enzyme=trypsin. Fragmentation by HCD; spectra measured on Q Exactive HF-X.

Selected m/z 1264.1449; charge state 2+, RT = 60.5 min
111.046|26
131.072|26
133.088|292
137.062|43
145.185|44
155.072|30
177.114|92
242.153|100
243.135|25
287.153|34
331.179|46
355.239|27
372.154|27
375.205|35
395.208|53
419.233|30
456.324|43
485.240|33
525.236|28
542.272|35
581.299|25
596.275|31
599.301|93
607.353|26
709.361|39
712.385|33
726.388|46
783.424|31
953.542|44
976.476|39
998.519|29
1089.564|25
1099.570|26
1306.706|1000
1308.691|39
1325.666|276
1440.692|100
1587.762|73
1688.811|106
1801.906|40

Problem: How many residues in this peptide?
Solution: 23 residues long.

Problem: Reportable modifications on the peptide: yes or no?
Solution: Negative.

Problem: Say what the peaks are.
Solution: 242.153 b2, 355.239 b3, 372.154 int NDAA, 375.205 int LGFG, 395.208 y3, 599.301 y5, 709.361 b7-17, 712.385 y6, 726.388 b7, 783.424 y7, 998.519 y9, 1099.570 y10, 1325.666 y12, 1440.692 y13, 1587.762 y14, 1688.811 y15, 1801.906 y16

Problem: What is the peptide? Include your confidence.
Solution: LQLNDAALTFDPETSQALGFGYR 99%